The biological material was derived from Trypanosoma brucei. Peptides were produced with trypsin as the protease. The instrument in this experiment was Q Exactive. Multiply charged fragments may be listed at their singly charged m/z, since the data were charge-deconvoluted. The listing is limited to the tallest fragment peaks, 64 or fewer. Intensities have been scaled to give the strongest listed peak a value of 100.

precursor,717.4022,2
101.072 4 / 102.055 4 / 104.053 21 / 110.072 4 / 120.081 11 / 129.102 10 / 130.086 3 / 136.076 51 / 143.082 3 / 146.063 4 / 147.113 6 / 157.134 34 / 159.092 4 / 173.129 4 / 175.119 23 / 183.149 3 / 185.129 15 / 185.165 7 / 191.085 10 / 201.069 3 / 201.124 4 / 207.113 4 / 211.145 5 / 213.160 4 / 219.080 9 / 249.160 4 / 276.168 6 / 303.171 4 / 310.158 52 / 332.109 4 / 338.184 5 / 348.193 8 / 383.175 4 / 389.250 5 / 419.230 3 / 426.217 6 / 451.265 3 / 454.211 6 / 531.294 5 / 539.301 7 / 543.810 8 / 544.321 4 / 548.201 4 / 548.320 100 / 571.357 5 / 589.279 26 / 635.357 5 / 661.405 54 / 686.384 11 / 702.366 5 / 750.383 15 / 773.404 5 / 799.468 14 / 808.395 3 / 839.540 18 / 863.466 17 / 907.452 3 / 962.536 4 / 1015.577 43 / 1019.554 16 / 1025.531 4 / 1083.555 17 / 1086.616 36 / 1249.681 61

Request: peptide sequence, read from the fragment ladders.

Charge 2+ and m/z 717.4022 put the neutral mass of the precursor at 1432.790 Da.

Series: y; read from: C-terminus; start: water plus a proton (19.018):
y1 175.119: +156.101 = R
y2 338.184: +163.065 = Y
y3 451.265: +113.081 = L/I
y4 548.320: +97.055 = P
y5 661.405: +113.085 = L/I
y6 1015.577: +354.172 = K(+226.08)
y7 1086.616: +71.039 = A
y8 1249.681: +163.065 = Y
Gap between the last y ion and the whole peptide (MH+): 184.12 = tentatively A + L/I, order unknown

b series | from N-terminus | start H+ (1.007):
b2 185.129: +184.122 = tentatively A + L/I, order unknown
b3 348.193: +163.064 = Y
b4 419.230: +71.037 = A
b5 773.404: +354.174 = K(+226.08)

What the steps support is <gap 184.122>YAK[Biotin]LPLYR; they leave the rest open. Each L may be isoleucine.

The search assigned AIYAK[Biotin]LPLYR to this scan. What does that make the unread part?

The gap of 184.122 is AI, calculated 184.121.
Its calculated mass is 1432.790 Da, and the precursor gives 1432.790.

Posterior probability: 90%
Matched peaks:
m/z 136.076: imm Y
m/z 157.134: a2+
m/z 175.119: y1+
m/z 183.149: int(LP-CO)
m/z 185.129: b2+
m/z 211.145: int(LP)
m/z 338.184: y2+
m/z 348.193: b3+
m/z 419.230: b4+
m/z 426.217: int(AK[Biotin])
m/z 451.265: y3+
m/z 531.294: y4-NH3+
m/z 539.301: int(AK[Biotin]L)
m/z 543.810: y7++
m/z 548.320: y4+
m/z 589.279: int(YAK[Biotin])
m/z 661.405: y5+
m/z 702.366: int(IYAK[Biotin])
m/z 773.404: b5+
m/z 1015.577: y6+
m/z 1086.616: y7+
m/z 1249.681: y8+